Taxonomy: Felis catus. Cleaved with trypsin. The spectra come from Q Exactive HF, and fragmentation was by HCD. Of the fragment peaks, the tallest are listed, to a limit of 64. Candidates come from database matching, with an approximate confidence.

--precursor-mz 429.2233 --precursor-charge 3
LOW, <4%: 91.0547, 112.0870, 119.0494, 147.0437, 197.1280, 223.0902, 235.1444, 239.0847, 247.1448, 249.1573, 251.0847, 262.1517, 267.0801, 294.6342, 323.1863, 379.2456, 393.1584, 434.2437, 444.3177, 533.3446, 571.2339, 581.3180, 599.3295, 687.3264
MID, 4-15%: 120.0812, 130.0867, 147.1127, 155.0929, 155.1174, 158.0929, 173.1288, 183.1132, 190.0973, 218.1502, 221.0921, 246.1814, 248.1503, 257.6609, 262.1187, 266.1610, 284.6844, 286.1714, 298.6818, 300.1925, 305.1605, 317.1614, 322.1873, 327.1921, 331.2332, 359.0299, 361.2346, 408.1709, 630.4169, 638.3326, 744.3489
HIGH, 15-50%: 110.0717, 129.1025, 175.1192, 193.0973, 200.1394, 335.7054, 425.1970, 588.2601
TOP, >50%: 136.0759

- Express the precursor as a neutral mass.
  1284.648 Da, obtained as 3 × (m/z − 1.00728).

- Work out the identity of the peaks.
  y1 (175.1192), y2 (322.1873), y3 (425.1970), y4 (588.2601), y4²⁺ (294.6342), y5 (687.3264), y6 (744.3489), b2 (266.1610), b3 (379.2456), b5 (599.3295), y1-NH3 (158.0929), y2-NH3 (305.1605), y3-NH3 (408.1709), y4-NH3 (571.2339), b2-H2O (248.1503), b3-H2O (361.2346), b5-H2O (581.3180), int(YG-CO) (193.0973), int(YG) (221.0921), int(CF-CO) (223.0902), int(YC-CO) (239.0847), int(CF) (251.0847), int(YC) (267.0801), imm. H (110.0717), imm. R-NH3 (112.0870), imm. F (120.0812), imm. Y (136.0759)

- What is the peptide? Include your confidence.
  {"HKLYGVYCFR": "near certain"}

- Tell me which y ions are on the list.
  y1, y2, y3, y4, y5 and y6.

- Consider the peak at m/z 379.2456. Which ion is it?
  The identity of the m/z 379.2456 peak is b3: the first 3 residues (HKL), charge 1+.